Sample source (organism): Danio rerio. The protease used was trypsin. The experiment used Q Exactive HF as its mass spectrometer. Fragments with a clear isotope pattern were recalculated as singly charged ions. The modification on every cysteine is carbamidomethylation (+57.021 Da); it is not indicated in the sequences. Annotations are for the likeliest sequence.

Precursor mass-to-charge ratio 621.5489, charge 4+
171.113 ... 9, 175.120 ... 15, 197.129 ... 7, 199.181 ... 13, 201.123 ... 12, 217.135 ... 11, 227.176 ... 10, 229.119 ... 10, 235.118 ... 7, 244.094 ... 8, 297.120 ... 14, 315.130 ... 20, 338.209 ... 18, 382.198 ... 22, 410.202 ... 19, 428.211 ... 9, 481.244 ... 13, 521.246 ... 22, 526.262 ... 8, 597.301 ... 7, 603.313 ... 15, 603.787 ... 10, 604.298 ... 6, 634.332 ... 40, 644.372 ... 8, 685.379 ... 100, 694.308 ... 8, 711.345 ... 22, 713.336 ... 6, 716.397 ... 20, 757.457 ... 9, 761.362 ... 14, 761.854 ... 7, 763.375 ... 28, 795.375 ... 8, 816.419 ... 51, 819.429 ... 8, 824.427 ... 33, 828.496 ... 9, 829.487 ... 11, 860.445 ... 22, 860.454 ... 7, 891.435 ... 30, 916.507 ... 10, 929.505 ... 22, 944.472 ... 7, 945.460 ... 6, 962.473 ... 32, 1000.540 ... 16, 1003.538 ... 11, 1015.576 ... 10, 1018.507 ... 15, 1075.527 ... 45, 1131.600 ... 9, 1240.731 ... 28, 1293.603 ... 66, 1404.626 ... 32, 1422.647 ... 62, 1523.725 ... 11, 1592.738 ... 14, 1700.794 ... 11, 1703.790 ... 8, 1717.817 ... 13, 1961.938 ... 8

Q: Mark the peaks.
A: 175.120 (y1 +R); 526.262 (y4 +YTS); 597.301 (y5 +A); 711.345 (y6 +N); 824.427 (y7 +L); 481.244 (y8²⁺ +H); 1018.507 (y9 +G); 1075.527 (y10 +G); 603.787 (y11²⁺ +M); 1293.603 (y12 +S); 1422.647 (y13 +E); 761.362 (y14²⁺ +V); 1592.738 (y15 +A); 235.118 (b2 +HP); 521.246 (b5 +QSA); 634.332 (b6 +L); 763.375 (b7 +E); 891.435 (b8 +Q); 962.473 (b9 +A); 761.854 (b15²⁺); 694.308 (y6-NH3); 1404.626 (y13-H2O); 1703.790 (y16-NH3); 944.472 (b9-H2O); 171.113 (internal-AV); 201.123 (internal-VE-CO); 229.119 (internal-VE)

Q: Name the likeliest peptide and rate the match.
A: HPQSALEQAVESMGGHLNAYTSR
Assignment confidence: very strong

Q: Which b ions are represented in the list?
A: b2, b5, b6, b7, b8, b9 and b15.

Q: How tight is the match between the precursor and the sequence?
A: Referenced to the computed m/z of 621.5488, the error is +0.2 ppm.

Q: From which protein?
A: Mitochondrial-processing peptidase subunit beta (uqcrc1, Q6PBH6), residues 98 to 120.